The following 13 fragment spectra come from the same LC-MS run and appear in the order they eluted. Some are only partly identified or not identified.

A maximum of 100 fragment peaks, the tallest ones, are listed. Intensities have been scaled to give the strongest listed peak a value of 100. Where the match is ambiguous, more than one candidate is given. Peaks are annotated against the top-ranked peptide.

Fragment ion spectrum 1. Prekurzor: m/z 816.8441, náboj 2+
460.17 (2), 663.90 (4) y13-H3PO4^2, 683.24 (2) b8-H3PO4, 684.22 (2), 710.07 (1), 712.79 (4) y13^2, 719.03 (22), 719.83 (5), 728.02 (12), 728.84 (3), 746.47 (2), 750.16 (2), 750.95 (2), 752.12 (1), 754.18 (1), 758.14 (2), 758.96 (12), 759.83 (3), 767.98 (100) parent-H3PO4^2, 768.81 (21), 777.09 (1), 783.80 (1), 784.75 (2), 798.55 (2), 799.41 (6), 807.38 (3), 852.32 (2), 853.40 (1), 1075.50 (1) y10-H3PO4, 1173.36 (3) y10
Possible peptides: {"AHGGHPGS[+79.9663]PRGSLS[+79.9663]R": "45%", "AHGGHPGS[+79.9663]PRGS[+79.9663]LSR": "45%"}

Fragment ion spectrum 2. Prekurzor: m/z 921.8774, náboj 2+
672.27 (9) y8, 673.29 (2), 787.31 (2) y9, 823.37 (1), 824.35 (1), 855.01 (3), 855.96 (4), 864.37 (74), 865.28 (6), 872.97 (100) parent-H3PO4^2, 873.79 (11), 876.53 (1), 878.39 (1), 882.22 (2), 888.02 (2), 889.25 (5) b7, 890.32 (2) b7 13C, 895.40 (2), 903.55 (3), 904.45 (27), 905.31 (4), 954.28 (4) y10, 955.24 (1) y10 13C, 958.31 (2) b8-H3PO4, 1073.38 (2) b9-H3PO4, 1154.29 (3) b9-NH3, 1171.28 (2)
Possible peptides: {"C[+57.0215]SLQREDS[+79.9663]DGGTGGPAR": "85%"}
Elemental formula: C67H112N25O32PS; Error: +2.1 ppm; Matched intensity: 47%; Backbone bonds with an ion: 3 of 16; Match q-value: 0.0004; Order not shown by the fragments: C1-D7, G10-R17

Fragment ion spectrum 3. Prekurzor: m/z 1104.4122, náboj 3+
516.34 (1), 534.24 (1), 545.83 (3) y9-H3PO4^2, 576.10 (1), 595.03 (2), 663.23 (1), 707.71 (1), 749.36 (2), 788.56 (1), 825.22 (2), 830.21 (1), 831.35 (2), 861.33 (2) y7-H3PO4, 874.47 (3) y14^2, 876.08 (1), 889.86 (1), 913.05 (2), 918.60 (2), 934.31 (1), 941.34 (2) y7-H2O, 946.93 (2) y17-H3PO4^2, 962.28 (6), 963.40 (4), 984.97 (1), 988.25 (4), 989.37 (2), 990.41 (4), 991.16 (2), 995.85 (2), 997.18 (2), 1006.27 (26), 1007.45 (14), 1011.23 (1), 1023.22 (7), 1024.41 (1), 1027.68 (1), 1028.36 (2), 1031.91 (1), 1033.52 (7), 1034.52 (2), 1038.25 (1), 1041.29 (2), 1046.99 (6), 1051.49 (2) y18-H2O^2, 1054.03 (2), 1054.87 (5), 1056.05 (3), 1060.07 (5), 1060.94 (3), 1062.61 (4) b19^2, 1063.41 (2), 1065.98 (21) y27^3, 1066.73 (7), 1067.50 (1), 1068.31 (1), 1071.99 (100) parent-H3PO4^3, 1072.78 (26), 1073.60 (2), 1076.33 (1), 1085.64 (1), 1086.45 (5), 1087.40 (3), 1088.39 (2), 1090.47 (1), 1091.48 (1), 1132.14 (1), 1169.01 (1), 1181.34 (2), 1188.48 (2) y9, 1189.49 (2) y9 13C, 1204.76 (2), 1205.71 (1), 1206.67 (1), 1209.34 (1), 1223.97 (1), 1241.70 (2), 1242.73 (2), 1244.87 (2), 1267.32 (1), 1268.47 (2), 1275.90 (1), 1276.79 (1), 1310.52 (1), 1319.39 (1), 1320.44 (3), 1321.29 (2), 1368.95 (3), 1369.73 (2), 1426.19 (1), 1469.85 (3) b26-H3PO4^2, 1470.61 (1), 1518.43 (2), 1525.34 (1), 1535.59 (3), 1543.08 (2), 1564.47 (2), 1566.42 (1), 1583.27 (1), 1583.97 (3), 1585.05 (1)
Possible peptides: {"DESEDTKEEEEGGEGEEEDTKES[+79.9663]EEEEK": "95%"}
Elemental formula: C125H192N31O72P; Error: +2.9 ppm; Matched intensity: 37%; Backbone bonds with an ion: 3 of 27; Order not shown by the fragments: E2-E14, G15-D19, T20-K28

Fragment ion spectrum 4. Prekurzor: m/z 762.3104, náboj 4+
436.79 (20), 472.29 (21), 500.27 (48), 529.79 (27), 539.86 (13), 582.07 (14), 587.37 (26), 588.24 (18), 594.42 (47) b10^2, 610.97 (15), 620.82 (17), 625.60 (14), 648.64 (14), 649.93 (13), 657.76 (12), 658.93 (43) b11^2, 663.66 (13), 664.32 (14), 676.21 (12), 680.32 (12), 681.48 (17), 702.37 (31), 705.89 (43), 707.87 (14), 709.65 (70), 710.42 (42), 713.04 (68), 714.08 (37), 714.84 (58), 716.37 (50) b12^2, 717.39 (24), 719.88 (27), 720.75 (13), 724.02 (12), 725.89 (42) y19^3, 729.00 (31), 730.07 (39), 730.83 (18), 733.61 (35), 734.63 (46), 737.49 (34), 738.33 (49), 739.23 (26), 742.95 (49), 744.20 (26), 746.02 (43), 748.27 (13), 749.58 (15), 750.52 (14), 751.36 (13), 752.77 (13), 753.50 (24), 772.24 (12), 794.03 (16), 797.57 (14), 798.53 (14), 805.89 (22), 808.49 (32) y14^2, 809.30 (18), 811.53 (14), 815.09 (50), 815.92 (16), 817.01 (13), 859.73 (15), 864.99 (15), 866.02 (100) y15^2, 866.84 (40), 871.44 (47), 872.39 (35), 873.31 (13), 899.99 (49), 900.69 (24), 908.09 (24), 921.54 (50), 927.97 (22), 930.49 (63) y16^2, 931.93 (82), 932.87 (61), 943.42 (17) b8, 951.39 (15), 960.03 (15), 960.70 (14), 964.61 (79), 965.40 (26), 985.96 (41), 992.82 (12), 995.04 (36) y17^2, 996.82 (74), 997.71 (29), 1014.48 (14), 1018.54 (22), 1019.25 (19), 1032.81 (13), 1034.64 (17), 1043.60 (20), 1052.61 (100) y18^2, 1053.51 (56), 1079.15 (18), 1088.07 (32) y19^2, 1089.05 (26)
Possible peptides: {"KVEEEQEADEEDVSEEEAEDREGAS[+79.9663]K": "60%", "KVEEEQEADEEDVS[+79.9663]EEEAEDREGASK": "30%"}

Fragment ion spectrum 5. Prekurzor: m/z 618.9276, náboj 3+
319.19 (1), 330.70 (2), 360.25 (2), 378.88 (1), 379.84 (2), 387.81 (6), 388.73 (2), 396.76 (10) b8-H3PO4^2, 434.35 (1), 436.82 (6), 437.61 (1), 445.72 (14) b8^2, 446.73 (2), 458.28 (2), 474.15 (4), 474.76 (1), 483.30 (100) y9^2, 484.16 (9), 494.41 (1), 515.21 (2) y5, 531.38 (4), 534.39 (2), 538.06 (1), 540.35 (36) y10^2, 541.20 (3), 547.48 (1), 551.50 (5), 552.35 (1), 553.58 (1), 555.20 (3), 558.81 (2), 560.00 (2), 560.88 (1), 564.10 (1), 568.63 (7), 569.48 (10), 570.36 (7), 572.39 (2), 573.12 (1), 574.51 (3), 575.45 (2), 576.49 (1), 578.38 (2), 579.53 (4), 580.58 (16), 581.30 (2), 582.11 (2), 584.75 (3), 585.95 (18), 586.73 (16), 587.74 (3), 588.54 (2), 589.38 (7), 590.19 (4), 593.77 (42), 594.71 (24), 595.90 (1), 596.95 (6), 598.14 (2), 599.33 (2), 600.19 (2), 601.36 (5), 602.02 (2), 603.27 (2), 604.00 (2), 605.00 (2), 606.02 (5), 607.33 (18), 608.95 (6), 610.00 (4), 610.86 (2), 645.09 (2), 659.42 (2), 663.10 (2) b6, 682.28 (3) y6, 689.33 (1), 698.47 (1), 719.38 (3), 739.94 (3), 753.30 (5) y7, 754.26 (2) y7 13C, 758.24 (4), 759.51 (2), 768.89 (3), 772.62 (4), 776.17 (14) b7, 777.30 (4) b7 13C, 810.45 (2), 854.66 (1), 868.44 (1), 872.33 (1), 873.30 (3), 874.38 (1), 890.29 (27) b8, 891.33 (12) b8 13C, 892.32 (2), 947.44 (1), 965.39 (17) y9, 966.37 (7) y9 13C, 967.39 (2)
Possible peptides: {"SHSS[+79.9663]PSLNPDAS[+79.9663]PVTAK": "55%", "S[+79.9663]HSSPSLNPDAS[+79.9663]PVTAK": "25%", "SHS[+79.9663]SPSLNPDAS[+79.9663]PVTAK": "15%"}

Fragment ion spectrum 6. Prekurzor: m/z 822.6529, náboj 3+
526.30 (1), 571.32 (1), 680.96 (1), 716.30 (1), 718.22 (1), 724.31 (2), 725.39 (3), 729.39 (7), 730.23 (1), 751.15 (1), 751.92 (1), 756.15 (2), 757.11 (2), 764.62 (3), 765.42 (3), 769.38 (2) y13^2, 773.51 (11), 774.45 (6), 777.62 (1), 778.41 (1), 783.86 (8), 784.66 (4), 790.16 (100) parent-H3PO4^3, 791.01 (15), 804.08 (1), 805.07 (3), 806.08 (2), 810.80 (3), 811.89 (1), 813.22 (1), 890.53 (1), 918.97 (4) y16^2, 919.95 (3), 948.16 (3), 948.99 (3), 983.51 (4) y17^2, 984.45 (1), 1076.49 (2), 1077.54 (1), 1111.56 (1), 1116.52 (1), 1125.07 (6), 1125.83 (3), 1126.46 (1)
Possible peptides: {"FS[+79.9663]GEEGEIEDDESGTENREEK": "90%"}
Elemental formula: C95H145N26O49P; Error: -0.9 ppm; Matched intensity: 49%; Backbone bonds with an ion: 3 of 20; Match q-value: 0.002; Order not shown by the fragments: F1-E4, G6-I8, E9-K21

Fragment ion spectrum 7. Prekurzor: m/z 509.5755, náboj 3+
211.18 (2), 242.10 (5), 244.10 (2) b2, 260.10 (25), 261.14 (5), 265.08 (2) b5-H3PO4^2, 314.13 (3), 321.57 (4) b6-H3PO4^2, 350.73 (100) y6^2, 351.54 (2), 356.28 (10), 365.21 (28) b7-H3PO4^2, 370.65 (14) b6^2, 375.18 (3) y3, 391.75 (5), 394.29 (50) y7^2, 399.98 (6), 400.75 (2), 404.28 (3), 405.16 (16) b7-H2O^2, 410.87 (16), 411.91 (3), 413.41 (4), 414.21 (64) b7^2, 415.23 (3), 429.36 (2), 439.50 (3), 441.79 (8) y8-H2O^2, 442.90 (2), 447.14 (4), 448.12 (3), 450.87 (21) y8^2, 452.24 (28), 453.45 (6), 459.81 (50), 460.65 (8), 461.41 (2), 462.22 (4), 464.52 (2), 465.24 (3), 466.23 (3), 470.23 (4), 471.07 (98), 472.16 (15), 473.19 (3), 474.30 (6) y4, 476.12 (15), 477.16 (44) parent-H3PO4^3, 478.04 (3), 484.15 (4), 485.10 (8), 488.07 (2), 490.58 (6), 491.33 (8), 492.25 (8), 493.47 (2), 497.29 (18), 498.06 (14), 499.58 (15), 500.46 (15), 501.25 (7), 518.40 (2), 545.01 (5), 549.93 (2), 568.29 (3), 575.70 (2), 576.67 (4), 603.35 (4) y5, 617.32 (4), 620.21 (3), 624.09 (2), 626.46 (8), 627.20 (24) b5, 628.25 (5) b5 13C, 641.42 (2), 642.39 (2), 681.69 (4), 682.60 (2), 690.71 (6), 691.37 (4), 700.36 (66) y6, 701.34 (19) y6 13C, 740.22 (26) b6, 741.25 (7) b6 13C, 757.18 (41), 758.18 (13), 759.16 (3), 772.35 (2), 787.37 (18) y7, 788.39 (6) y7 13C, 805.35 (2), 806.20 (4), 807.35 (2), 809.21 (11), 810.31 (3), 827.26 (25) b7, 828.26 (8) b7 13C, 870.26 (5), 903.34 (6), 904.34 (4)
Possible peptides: {"RSSS[+79.9663]ELSPEVVEK": "40%", "RS[+79.9663]SSELSPEVVEK": "30%", "RSS[+79.9663]SELSPEVVEK": "30%"}

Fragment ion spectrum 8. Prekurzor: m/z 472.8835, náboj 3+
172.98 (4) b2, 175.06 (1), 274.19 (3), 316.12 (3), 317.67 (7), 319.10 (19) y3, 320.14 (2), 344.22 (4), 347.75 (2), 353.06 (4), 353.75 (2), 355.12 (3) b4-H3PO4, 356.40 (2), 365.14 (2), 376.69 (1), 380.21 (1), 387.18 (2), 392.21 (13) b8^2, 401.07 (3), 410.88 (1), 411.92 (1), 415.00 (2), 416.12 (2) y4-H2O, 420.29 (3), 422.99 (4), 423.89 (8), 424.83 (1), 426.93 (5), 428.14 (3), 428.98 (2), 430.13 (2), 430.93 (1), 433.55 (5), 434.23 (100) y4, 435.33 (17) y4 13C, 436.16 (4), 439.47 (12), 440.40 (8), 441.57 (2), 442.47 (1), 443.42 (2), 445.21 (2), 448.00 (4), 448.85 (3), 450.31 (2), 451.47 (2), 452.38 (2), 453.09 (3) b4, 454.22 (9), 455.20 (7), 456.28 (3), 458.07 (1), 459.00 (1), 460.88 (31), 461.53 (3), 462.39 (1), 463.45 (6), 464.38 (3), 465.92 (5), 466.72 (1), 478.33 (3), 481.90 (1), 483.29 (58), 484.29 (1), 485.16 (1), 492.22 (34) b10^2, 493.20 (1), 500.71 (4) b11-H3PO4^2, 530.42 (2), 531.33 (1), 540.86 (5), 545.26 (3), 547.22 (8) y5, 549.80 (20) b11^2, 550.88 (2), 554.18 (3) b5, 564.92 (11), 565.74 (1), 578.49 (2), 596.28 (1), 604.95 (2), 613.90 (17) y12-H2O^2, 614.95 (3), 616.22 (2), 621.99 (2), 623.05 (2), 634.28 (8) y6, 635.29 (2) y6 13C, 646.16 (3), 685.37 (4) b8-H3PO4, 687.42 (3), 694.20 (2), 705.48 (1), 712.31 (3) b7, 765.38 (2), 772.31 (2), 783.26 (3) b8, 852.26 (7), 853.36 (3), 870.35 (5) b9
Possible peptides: {"TAS[+79.9663]LTSAASIDGSR": "70%", "T[+79.9663]ASLTSAASIDGSR": "20%", "TASLT[+79.9663]SAASIDGSR": "5%"}

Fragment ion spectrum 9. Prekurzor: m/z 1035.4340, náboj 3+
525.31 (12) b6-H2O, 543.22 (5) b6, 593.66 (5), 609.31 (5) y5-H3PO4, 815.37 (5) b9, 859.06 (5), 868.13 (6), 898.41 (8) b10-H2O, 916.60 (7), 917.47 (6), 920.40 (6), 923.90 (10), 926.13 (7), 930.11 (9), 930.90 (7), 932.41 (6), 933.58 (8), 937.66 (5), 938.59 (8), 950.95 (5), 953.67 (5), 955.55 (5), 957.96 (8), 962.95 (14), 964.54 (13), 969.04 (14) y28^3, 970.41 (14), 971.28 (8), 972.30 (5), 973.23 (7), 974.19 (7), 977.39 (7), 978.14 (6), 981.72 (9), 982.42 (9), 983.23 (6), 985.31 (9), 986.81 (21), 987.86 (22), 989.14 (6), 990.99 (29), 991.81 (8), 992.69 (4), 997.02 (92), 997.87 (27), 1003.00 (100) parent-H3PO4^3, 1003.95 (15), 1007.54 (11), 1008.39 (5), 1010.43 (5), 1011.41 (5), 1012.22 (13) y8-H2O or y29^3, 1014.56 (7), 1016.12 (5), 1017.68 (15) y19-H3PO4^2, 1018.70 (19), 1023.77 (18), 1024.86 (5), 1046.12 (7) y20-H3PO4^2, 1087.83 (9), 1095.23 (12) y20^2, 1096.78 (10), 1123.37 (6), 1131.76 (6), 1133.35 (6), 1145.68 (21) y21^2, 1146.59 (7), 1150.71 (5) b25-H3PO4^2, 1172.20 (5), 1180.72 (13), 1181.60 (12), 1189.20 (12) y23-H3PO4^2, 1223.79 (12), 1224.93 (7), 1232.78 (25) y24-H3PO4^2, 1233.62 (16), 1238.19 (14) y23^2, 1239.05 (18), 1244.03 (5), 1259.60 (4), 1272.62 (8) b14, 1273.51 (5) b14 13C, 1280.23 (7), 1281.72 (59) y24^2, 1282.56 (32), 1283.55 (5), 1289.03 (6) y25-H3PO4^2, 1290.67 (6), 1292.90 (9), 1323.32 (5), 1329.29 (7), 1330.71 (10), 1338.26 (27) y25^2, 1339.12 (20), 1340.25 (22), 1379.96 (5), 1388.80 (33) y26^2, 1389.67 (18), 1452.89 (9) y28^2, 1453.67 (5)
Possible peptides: {"AEGATLSNATGAVESTSQAGDRGS[+79.9663]VS[+79.9663]SYDR": "25%", "AEGATLSNATGAVESTSQAGDRGS[+79.9663]VSS[+79.9663]YDR": "20%", "AEGATLSNATGAVESTSQAGDRGSVS[+79.9663]S[+79.9663]YDR": "10%", "AEGATLSNATGAVES[+79.9663]TSQAGDRGSVS[+79.9663]SYDR": "5%"}

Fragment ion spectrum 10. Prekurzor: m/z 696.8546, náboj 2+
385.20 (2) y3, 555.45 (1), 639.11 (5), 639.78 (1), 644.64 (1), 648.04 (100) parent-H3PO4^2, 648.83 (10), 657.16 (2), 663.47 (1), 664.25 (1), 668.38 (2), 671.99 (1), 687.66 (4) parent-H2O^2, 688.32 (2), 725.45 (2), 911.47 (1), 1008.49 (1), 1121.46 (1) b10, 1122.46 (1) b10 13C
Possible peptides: {"RS[+79.9663]ASADNLILPR": "45%", "RSAS[+79.9663]ADNLILPR": "40%"}

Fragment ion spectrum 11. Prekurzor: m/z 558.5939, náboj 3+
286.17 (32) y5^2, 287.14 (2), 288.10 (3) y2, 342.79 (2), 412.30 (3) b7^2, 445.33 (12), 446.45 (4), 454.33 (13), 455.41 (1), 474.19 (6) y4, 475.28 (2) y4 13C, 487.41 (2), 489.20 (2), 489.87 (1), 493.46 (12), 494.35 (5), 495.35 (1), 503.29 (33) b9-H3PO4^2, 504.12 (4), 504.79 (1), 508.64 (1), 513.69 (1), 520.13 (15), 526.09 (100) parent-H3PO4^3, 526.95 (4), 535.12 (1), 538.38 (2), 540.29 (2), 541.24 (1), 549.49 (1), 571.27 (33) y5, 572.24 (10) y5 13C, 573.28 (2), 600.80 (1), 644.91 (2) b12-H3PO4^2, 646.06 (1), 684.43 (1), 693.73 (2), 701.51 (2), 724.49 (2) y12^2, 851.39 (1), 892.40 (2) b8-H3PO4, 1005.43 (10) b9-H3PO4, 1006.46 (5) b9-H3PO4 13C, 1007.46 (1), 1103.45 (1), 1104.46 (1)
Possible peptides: {"LLRS[+79.9663]SADS[+79.9663]LPGELR": "50%", "LLRSS[+79.9663]ADS[+79.9663]LPGELR": "35%", "LLRS[+79.9663]S[+79.9663]ADSLPGELR": "10%"}

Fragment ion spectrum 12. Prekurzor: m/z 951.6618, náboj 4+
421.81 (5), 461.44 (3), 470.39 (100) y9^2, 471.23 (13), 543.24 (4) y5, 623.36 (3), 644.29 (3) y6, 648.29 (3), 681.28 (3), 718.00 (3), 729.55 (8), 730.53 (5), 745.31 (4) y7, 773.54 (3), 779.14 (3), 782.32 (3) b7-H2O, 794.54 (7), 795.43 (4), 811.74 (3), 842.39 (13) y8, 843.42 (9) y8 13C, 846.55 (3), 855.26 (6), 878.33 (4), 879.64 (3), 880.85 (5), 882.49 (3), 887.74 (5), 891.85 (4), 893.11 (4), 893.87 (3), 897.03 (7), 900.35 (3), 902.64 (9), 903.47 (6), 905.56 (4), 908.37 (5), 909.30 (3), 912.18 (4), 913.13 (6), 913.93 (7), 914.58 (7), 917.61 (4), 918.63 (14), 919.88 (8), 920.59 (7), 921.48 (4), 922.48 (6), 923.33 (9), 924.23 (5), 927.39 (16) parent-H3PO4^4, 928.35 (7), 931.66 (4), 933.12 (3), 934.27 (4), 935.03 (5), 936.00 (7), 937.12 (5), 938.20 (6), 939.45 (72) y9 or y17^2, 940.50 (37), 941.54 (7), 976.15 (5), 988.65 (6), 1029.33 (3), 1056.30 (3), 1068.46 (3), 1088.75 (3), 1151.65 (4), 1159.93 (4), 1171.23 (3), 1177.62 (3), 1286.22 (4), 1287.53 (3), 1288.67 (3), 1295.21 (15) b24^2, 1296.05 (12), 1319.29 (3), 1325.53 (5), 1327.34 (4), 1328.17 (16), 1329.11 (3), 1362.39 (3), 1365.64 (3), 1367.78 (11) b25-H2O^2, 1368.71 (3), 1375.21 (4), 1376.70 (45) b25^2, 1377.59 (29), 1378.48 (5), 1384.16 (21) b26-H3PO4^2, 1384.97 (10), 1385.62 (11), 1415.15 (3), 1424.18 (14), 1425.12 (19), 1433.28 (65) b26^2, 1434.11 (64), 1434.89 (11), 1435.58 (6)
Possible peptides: {"GHDLS[+79.9663]PLASDILTNTS[+79.9663]GSMDEGDDYLPPTTPAVEK": "20%", "GHDLS[+79.9663]PLASDILTNT[+79.9663]SGSMDEGDDYLPPTTPAVEK": "15%", "GHDLS[+79.9663]PLASDILT[+79.9663]NTSGSMDEGDDYLPPTTPAVEK": "15%", "GHDLS[+79.9663]PLAS[+79.9663]DILTNTSGSMDEGDDYLPPTTPAVEK": "10%"}

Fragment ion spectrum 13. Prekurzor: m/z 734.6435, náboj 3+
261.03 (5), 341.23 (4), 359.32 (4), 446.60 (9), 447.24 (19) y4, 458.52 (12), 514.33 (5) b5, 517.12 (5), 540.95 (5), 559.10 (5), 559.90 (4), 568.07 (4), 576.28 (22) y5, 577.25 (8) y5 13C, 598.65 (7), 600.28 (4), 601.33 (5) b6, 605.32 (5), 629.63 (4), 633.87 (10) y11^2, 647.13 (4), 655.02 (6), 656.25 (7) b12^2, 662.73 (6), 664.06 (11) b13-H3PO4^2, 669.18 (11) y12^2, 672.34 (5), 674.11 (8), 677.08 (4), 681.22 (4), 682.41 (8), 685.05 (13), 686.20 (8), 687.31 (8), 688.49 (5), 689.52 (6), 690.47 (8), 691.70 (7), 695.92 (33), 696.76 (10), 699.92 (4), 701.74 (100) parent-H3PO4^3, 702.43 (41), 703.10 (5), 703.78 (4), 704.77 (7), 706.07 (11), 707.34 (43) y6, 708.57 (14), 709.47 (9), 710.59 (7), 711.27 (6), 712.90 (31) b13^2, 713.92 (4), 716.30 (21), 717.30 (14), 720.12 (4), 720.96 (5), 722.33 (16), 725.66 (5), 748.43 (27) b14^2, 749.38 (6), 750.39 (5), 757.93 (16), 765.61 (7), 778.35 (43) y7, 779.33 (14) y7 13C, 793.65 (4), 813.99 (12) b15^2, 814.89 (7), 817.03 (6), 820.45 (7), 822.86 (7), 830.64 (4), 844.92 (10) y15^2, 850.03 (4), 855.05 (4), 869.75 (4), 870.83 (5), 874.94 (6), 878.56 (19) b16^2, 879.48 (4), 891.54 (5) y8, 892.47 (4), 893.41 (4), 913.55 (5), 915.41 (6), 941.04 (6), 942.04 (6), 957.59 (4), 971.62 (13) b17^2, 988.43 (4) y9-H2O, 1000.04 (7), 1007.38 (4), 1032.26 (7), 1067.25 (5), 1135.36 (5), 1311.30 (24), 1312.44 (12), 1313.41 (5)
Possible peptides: {"SPESLSS[+79.9663]PAMEDLAMEWGGK": "45%", "SPESLS[+79.9663]SPAMEDLAMEWGGK": "25%", "S[+79.9663]PESLSSPAMEDLAMEWGGK": "20%"}

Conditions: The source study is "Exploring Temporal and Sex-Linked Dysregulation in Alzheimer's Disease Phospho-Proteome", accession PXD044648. Sample: Mus musculus. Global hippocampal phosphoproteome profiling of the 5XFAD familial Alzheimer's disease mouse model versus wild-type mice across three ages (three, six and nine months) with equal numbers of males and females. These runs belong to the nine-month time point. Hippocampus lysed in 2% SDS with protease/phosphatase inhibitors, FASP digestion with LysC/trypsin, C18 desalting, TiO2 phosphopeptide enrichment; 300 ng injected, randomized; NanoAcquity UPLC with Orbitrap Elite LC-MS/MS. Digestion: trypsin. Acquired on LTQ Orbitrap Elite with CID. Expect fragment mass errors of up to 0.5 m/z.